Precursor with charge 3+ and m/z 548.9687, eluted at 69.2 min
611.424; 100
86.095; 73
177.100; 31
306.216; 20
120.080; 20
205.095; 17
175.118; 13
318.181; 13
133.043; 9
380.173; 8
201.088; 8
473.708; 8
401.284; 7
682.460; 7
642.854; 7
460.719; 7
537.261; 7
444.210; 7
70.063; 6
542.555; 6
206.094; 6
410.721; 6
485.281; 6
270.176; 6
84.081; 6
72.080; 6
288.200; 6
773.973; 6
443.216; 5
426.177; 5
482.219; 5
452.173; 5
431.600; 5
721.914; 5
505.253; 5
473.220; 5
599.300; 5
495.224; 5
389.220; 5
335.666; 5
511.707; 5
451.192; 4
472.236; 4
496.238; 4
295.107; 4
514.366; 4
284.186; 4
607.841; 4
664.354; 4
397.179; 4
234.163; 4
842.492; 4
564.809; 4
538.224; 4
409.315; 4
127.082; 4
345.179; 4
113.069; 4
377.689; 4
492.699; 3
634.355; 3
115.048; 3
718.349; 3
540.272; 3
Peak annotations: y(1) 175.118; y(2) 288.200; y(3) 401.284; y(4) 514.366; y(5) 611.424; y(5)^2 306.216; y(6) 682.460; y(7) 842.492; y(11)^2 664.354; b(2) 205.095; b(3) 318.181; b(4) 389.220; b(6)^2 345.179; b(8)^2 482.219; b(8)-H2O^2 473.220; b(8)-NH3^2 473.708; a(2) 177.100; internal AE 201.088; P immonium 70.063; L/I immonium 86.095; F immonium 120.080; C(cam) immonium 133.043
Suggested sequence: GFIAEK(+43.01)NC(+57.02)APLILR
Certainty: 80%
Lower-ranked matches: none of these, 20%

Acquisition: Sample from Morus alba. Sample details: material: suspension culture cells; extract: total protein, phenol extraction, tryptic digest. The proteins were cleaved with trypsin. Fragmentation by CID; spectra measured on 6550 iFunnel Q-TOF LC/MS.